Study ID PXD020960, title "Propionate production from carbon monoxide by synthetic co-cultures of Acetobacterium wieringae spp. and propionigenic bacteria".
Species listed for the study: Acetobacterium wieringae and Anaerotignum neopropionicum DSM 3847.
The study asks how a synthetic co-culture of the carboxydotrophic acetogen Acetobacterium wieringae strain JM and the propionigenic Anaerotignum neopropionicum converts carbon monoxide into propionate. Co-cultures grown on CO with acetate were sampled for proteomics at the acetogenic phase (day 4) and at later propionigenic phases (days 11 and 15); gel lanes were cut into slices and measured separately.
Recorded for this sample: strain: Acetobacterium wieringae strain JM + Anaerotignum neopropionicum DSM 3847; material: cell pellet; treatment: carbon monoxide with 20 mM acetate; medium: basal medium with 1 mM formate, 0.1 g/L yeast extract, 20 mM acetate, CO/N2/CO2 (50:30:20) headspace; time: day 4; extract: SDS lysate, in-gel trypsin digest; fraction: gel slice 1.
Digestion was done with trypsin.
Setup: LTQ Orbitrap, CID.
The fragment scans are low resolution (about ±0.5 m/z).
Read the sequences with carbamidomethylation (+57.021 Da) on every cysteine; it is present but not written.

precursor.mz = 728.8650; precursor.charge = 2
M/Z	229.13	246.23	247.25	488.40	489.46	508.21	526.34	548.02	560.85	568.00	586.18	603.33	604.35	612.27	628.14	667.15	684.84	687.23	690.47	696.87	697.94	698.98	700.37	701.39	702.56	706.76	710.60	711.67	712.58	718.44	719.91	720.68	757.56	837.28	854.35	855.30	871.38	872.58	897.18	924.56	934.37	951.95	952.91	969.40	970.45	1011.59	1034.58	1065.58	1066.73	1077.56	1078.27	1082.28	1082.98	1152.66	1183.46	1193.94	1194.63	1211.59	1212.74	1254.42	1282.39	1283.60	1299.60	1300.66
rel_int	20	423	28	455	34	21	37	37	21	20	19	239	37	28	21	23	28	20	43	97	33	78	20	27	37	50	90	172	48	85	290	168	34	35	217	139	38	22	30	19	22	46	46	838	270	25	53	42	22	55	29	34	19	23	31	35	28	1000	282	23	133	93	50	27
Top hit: AYKYGRDDIEAR (very high)
Formula: C63H97N19O21
Calculated mass: 1455.7106 Da
Precursor mass error: +3.3 ppm
Explained intensity: 74%
Backbone bonds with an ion: 7 of 11
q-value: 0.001
Species: Anaerotignum neopropionicum
Order not shown by the fragments: A1-K3, G5-R6, I9-E10
Interpreted peaks: 246.23 (y2), 488.40 (y4), 603.33 (y5), 718.44 (y6), 548.02 (y9(2+)), 526.34 (b4), 854.35 (b7), 969.40 (b8), 1211.59 (b10), 1282.39 (b11), 229.13 (y2-17), 700.37 (y6-18), 701.39 (y6-17), 1077.56 (y9-17), 508.21 (b4-18), 837.28 (b7-17), 1065.58 (b9-17), 1194.63 (b10-17), 719.91 (precursor-18(2+)), 489.46 (y4 iso1), 604.35 (y5 iso1), 855.30 (b7 iso1), 970.45 (b8 iso1), 1066.73 (b9-17 iso1), 1212.74 (b10 iso1)